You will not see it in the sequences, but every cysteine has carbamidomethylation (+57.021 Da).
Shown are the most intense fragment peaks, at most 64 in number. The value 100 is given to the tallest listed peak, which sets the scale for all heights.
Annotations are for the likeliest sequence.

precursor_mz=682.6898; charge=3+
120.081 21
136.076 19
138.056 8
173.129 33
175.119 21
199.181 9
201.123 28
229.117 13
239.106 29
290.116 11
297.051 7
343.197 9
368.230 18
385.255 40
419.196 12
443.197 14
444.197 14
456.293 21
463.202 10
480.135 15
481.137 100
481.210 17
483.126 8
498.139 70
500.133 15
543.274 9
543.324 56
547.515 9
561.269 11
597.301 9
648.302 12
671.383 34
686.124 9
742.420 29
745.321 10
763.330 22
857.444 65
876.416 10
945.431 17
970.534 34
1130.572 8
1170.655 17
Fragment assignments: 175.119 -> y1, 385.255 -> y3, 456.293 -> y4, 543.324 -> y5, 671.383 -> y6, 742.420 -> y7, 857.444 -> y8, 970.534 -> y9, 1170.655 -> y11, 201.123 -> b2, 419.196 -> b4, 561.269 -> b6, 648.302 -> b7, 763.330 -> b8, 876.416 -> b9, 368.230 -> y3-NH3, 745.321 -> b8-H2O, 945.431 -> b10-H2O, 173.129 -> a2, 229.117 -> internal DI, 290.116 -> internal AM(ox)A
Assignment: SLAM(ox)AASDISLLDAQSAPLR (prob. 99%)
Chemical formula: C86H148N24O31S
Precursor error: +0.6 ppm
Intensity explained: 56%
Source protein: Beta-lactoglobulin (LGB, P02754)
Location: 37-56
Species: Bos taurus
Measured neutral mass: 2045.048 Da

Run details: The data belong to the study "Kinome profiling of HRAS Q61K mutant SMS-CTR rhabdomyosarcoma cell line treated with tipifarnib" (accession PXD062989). The biological material was derived from Homo sapiens. Sample details: strain: SMS-CTR; material: rhabdomyosarcoma cell line; genotype: HRAS Q61K mutant; extract: multiplexed kinase inhibitor bead enrichment. Enzyme used for proteolysis: trypsin. Tandem mass spectra were obtained on Q Exactive HF by means of HCD fragmentation.